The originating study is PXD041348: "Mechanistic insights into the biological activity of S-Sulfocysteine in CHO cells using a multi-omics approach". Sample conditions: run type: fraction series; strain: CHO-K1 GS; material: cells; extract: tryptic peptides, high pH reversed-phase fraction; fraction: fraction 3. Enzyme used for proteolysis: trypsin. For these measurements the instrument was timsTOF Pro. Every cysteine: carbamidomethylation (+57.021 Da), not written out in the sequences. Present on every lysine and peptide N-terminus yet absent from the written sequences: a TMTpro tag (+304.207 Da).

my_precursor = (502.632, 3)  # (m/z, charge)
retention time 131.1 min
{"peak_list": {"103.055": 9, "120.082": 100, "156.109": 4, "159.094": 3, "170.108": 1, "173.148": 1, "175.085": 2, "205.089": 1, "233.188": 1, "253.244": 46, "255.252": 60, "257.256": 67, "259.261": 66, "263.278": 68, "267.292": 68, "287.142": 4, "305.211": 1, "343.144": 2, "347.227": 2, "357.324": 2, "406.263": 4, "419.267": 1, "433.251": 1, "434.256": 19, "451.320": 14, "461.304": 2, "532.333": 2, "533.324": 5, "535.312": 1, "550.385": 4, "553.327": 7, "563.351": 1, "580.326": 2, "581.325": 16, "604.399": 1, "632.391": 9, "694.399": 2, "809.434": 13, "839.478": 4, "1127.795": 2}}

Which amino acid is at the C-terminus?
Lysine, i.e. K.

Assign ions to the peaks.
| m/z | ion |
|---|---|
| 451.320 | y1 +K |
| 550.385 | y2 +V |
| 434.256 | b1 +E |
| 581.325 | b2 +F |
| 694.399 | b3 +I |
| 809.434 | b4 +D |
| 406.263 | a1 |
| 553.327 | a2 |
| 120.082 | F immonium |
| 305.211 | tag ion |

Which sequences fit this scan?
EFIDFVK, probability 99%

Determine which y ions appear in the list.
y1 and y2.

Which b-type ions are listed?
b1, b2, b3 and b4.